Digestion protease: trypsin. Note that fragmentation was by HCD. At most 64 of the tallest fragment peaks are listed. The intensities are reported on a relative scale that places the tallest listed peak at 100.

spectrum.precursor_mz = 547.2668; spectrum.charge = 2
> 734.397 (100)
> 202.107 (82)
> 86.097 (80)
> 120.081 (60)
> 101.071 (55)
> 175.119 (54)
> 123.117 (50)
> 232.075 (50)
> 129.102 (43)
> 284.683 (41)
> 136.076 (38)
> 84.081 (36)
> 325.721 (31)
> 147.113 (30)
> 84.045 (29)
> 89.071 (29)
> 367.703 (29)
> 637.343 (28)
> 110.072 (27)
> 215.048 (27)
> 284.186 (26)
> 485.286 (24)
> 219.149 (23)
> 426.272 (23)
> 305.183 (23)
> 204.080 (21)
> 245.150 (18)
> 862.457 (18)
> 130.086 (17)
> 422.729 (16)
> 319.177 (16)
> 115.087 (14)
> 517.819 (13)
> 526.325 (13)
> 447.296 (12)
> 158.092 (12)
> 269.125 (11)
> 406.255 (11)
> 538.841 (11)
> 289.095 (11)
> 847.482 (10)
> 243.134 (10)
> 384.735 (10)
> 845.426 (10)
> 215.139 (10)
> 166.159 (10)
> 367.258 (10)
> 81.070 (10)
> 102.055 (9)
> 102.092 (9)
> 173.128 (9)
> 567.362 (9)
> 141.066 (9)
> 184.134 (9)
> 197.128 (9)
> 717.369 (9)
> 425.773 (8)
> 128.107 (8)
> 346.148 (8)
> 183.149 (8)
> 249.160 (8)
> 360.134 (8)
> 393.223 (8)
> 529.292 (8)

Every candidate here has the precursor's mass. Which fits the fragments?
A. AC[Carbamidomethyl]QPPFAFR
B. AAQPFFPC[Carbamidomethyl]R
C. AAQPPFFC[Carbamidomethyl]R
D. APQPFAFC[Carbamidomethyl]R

The answer is A, AC[Carbamidomethyl]QPPFAFR. Match counts for b and y ions: 9 for A, 1 for B, 1 for C and 1 for D.

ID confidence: almost certain
Fragment matches:
m/z 84.045: imm(Q-NH3)
m/z 101.071: imm(Q)
m/z 120.081: imm(F)
m/z 158.092: y(1)-NH3
m/z 175.119: y(1)
m/z 204.080: a(2)
m/z 232.075: b(2)
m/z 319.177: y(5) 2+
m/z 360.134: b(3)
m/z 367.703: y(6) 2+
m/z 393.223: y(3)
m/z 637.343: y(5)
m/z 717.369: y(6)-NH3
m/z 734.397: y(6)
m/z 845.426: y(7)-NH3
m/z 862.457: y(7)